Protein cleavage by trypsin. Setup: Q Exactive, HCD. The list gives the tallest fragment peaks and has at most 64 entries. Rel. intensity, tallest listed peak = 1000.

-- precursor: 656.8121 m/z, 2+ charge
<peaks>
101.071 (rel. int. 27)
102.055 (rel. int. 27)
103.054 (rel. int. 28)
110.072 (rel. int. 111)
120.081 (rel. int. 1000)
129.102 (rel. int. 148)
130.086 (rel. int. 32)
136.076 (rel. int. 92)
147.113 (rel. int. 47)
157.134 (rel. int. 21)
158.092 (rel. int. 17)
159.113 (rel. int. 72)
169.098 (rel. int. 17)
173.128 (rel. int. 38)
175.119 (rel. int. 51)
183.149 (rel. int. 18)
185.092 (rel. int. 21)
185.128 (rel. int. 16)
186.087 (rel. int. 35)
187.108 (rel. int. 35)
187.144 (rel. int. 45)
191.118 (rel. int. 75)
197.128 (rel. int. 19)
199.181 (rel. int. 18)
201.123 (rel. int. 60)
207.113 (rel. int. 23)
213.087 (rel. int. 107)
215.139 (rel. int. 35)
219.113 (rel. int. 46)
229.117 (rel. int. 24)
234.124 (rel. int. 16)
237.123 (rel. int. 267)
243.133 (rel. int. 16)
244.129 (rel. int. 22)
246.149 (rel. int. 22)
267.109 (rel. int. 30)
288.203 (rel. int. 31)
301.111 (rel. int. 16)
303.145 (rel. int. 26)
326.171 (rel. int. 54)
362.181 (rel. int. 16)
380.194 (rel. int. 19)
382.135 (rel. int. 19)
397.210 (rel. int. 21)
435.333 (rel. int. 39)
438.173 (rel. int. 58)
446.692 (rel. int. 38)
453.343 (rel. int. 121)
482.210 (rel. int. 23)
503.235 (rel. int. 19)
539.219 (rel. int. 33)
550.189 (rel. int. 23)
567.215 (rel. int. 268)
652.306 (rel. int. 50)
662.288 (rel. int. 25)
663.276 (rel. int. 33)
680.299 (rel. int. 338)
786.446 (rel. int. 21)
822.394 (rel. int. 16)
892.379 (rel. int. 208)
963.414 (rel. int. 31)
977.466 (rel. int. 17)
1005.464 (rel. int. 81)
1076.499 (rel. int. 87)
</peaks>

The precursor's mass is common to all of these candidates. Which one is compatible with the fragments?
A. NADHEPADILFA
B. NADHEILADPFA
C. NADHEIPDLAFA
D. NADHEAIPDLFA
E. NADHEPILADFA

Chosen: C (NADHEIPDLAFA).

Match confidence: near certain, 99%
Peaks accounted for:
| m/z | ion |
|---|---|
| 120.081 | Imm-F |
| 680.299 | b6 |
| 567.215 | b5 |
| 237.123 | y2 |
| 892.379 | b8 |
| 110.072 | Imm-H |
| 213.087 | int. PD |
| 1076.499 | b10 |
| 1005.464 | b9 |
| 201.123 | int. DL-CO |
| 438.173 | b4 |
| 326.171 | int. IPD |
| 652.306 | a6 |
| 219.113 | y2-H2O |
| 446.692 | b8 2+ |
| 215.139 | int. EI-CO |
| 186.087 | b2 |
| 663.276 | b6-NH3 |
| 539.219 | a5 |
| 267.109 | int. HE |
| 102.055 | Imm-E |
| 662.288 | b6-H2O |
| 229.117 | int. DL |
| 550.189 | b5-NH3 |
| 157.134 | int. LA-CO |
| 397.210 | int. PDLA |
| 185.092 | int. PD-CO |
| 380.194 | int. HEI |
| 503.235 | b9 2+ |
| 382.135 | int. DHE |
| 158.092 | a2 |
| 977.466 | a9 |
| 185.128 | int. LA |
| 243.133 | int. EI |
| 301.111 | b3 |
| 362.181 | int. HEI-H2O |